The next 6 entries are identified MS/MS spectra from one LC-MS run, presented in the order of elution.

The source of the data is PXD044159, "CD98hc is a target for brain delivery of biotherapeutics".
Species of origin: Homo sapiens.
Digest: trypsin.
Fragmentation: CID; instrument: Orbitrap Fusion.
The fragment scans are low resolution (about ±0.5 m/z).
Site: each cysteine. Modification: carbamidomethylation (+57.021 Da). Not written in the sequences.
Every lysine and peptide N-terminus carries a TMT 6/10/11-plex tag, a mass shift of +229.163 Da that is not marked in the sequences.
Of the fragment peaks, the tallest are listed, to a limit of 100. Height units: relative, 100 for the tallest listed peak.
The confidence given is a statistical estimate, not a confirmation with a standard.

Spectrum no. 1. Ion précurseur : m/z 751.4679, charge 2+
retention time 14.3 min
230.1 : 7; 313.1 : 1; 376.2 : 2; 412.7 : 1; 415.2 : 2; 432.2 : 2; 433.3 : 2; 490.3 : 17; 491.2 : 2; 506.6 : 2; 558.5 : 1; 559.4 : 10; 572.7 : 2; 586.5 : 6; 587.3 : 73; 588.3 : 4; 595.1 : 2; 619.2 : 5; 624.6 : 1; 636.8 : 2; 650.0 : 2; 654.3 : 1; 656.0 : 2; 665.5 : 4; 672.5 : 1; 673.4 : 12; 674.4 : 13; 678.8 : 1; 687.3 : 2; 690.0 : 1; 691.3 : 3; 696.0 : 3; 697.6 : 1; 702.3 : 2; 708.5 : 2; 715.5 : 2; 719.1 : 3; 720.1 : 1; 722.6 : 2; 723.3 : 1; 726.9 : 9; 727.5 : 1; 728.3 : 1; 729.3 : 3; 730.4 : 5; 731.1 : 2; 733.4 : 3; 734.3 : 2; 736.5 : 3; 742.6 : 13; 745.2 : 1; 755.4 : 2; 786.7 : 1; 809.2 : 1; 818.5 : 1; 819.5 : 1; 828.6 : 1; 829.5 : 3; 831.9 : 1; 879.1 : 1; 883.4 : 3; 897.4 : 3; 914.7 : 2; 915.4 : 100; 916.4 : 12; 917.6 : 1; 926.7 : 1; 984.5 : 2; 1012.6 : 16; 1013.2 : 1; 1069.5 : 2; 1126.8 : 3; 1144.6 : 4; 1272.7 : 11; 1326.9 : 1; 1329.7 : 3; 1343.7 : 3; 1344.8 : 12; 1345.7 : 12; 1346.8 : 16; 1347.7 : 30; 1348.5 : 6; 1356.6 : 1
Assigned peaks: [(915.4, "y7"), (587.3, "b1"), (490.3, "y3"), (1012.6, "b5"), (742.6, "precursor-H2O++"), (916.4, "y7 13C"), (559.4, "a1"), (730.4, "y5-NH3"), (619.2, "y4"), (588.3, "b1 13C"), (729.3, "y5-H2O"), (883.4, "b4"), (897.4, "y7-H2O"), (1126.8, "b7"), (755.4, "b3"), (491.2, "y3 13C")]
Peptide: KPAQEGGK - high, 99%

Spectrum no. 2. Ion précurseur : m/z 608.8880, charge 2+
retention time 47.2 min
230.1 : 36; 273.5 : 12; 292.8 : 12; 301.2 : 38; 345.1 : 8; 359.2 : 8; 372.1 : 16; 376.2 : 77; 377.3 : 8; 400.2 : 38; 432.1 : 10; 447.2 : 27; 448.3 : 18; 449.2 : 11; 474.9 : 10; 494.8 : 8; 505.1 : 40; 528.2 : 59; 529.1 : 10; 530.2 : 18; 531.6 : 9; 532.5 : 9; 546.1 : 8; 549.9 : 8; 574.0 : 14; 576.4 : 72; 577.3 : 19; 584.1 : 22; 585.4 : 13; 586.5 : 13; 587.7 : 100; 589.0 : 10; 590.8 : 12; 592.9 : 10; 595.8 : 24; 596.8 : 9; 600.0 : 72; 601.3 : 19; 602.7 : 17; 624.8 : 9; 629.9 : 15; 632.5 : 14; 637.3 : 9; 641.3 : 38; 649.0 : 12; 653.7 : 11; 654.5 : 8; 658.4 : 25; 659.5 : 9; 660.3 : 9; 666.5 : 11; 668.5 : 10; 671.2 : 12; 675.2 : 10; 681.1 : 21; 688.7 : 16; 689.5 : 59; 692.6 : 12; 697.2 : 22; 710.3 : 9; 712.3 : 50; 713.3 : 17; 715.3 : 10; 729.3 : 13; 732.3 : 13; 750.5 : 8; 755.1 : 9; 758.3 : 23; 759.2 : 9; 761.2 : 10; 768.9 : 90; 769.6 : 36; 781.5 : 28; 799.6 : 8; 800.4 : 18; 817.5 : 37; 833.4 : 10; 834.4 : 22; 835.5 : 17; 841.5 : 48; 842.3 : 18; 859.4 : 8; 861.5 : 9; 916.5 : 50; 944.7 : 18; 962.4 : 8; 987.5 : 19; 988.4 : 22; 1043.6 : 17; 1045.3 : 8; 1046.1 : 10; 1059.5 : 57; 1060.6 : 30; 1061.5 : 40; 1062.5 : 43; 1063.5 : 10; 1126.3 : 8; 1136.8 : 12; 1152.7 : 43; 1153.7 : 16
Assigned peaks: [(376.2, "y1"), (576.4, "y3"), (600.0, "precursor-H2O++"), (528.2, "b3"), (689.5, "y4"), (712.3, "b5"), (916.5, "y6"), (841.5, "b6"), (505.1, "y2"), (400.2, "b2"), (301.2, "b1"), (641.3, "b4"), (817.5, "y5"), (577.3, "y3 13C"), (800.4, "y5-NH3"), (842.3, "b6 13C"), (713.3, "b5 13C"), (529.1, "b3 13C"), (377.3, "y1 13C"), (345.1, "y4++"), (359.2, "y1-NH3")]
Peptide: AVQLAEK - high, 99%

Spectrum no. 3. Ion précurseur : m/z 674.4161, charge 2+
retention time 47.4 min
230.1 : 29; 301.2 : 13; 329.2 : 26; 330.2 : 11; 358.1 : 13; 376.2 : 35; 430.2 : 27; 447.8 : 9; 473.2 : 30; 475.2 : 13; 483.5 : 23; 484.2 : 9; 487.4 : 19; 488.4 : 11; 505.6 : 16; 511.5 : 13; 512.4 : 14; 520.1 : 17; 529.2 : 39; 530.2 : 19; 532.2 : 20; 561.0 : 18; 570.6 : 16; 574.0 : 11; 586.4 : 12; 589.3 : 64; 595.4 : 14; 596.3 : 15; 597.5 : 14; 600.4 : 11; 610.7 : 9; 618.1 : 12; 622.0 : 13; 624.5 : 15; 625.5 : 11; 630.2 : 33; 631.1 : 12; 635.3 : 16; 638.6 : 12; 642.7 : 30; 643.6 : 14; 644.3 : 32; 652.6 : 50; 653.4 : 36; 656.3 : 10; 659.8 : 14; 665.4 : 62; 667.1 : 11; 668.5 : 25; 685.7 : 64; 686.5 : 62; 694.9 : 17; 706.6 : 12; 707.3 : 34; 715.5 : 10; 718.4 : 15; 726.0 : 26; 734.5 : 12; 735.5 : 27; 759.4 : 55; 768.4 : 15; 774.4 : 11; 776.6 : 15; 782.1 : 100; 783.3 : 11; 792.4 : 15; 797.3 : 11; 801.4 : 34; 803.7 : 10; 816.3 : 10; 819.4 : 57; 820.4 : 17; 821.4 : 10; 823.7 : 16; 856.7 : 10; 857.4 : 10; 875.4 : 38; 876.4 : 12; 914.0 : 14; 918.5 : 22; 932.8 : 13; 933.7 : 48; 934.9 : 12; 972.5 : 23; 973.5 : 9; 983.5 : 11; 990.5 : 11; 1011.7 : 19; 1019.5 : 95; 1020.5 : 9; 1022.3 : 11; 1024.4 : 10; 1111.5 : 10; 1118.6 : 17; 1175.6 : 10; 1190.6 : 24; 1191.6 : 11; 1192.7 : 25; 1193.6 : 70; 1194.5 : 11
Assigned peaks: [(1019.5, "y8"), (589.3, "y4"), (665.4, "precursor-H2O++"), (819.4, "y6"), (759.4, "b5"), (529.2, "b3"), (376.2, "y1"), (630.2, "b4"), (430.2, "b2"), (329.2, "b1"), (972.5, "b8"), (918.5, "y7"), (532.2, "y3"), (820.4, "y6 13C"), (718.4, "y5"), (301.2, "a1"), (475.2, "y2"), (631.1, "b4 13C"), (1020.5, "y8 13C"), (973.5, "b8 13C")]
Peptide: VTVTEGGVK - high, 99%

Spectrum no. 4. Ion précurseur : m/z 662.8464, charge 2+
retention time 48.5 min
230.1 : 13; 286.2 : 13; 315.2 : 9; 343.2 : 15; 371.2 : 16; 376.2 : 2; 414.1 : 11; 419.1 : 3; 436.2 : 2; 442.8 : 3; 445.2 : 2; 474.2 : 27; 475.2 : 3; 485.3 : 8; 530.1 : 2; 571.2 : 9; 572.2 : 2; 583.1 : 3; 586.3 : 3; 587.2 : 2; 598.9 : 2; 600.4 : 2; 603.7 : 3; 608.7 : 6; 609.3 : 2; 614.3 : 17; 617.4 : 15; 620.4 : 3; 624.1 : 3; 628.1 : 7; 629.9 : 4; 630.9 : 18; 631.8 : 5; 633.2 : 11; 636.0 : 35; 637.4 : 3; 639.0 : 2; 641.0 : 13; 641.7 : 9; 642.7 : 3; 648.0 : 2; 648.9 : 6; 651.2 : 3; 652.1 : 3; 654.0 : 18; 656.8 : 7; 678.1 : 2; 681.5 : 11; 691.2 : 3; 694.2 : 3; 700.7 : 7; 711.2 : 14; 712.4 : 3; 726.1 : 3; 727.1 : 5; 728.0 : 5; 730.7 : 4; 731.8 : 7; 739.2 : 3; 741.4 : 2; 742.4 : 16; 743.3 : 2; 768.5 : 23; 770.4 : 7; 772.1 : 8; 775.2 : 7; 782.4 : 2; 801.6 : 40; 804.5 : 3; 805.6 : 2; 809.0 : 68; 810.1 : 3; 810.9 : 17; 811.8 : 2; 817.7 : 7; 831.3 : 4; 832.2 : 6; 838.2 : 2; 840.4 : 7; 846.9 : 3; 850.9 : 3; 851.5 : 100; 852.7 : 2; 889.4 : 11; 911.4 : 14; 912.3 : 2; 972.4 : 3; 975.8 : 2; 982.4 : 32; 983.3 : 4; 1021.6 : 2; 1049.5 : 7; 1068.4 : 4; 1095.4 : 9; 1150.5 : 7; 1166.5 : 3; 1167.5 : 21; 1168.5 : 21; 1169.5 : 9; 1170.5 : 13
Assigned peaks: [(982.4, "y8"), (654.0, "precursor-H2O++"), (614.3, "b4"), (742.4, "b5"), (343.2, "b1"), (711.2, "y5"), (911.4, "y7"), (414.1, "b2"), (889.4, "b6"), (315.2, "a1"), (485.3, "b3"), (1049.5, "b7"), (1150.5, "b8"), (840.4, "y6"), (983.3, "y8 13C"), (419.1, "y3-NH3"), (583.1, "y4"), (694.2, "y5-NH3"), (586.3, "a4"), (743.3, "b5 13C"), (436.2, "y3"), (912.3, "y7 13C")]
Peptide: LAAEQFCTR - high, 99%

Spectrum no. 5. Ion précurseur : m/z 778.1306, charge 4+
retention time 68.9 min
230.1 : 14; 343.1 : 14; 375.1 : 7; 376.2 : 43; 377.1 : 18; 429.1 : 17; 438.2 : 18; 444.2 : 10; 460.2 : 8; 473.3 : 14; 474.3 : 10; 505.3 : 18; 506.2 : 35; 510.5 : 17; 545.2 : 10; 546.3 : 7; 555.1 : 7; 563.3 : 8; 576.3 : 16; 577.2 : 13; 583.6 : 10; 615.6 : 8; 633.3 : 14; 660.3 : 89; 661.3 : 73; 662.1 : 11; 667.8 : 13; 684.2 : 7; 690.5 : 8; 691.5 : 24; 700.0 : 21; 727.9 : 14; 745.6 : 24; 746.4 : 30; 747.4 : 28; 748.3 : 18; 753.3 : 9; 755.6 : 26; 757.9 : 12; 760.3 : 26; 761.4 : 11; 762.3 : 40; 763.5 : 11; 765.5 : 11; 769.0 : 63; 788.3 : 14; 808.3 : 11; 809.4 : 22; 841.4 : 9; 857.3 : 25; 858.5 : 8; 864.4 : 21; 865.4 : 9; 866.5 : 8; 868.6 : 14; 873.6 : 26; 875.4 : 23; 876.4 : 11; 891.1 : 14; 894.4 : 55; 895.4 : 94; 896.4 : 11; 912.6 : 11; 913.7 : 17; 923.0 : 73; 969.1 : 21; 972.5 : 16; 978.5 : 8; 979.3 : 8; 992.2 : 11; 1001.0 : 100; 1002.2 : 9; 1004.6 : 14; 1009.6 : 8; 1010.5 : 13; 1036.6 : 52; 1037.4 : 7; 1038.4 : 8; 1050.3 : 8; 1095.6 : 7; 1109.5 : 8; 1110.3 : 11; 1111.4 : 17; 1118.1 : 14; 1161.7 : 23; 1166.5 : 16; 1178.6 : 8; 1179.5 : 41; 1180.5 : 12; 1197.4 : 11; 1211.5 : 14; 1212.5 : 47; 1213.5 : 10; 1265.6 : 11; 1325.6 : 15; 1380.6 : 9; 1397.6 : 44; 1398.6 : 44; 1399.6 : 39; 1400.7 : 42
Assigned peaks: [(1001.0, "y17++"), (660.3, "b4"), (923.0, "y15++"), (1036.6, "y18++"), (506.2, "b2"), (873.6, "y14++"), (857.3, "b6-H2O"), (691.5, "y18+++"), (875.4, "b6"), (1161.7, "y20++"), (809.4, "y13++"), (1166.5, "b9"), (972.5, "y16++"), (868.6, "y7"), (788.3, "b5"), (1118.1, "y19++"), (727.9, "y12++"), (1265.6, "b10"), (876.4, "b6 13C"), (858.5, "b6-H2O 13C"), (1038.4, "b7"), (1109.5, "b8"), (375.1, "y3")]
Peptide: FEPGQSYAGVVQYSHSQM(+15.99)QEHVSLR - high, 99%

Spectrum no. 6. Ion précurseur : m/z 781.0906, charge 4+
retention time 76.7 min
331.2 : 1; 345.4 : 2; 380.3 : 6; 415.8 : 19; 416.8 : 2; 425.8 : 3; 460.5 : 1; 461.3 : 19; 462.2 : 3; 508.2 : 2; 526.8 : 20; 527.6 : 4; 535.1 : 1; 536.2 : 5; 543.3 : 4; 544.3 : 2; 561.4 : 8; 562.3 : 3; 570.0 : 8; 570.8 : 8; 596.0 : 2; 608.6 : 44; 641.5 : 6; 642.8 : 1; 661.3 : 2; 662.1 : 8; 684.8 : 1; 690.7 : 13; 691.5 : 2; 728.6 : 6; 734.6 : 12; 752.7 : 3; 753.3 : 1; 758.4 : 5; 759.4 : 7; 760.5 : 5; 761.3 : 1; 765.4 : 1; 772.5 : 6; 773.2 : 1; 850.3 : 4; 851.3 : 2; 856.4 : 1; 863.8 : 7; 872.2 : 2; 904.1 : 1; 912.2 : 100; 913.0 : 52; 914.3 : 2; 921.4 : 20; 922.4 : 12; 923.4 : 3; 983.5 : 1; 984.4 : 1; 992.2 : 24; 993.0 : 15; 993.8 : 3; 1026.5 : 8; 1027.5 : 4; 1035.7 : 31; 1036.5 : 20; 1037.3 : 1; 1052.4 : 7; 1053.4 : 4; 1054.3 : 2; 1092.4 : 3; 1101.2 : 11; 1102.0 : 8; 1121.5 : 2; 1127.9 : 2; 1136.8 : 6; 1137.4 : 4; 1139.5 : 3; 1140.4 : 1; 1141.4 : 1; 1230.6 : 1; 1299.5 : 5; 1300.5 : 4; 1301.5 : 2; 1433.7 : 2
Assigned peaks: [(912.2, "y15++"), (608.6, "y15+++"), (1035.7, "y17++ or b16++"), (992.2, "y16++"), (921.4, "b6"), (526.8, "y8++ or b7++"), (461.3, "b6++"), (690.7, "y17+++"), (734.6, "y18+++"), (922.4, "b6 13C"), (1101.2, "y18++"), (570.0, "y14-H2O+++ or b8++"), (1026.5, "b16-H2O++ or y17-H2O++"), (1136.8, "y19++"), (1299.5, "b9"), (543.3, "b3"), (1300.5, "b9 13C"), (850.3, "b5"), (1139.5, "b8"), (851.3, "b5 13C"), (544.3, "b3 13C"), (1140.4, "b8 13C")]
Peptide: TPDFCAMSCPPSLVYNHCEHGCPR - fairly high, 90%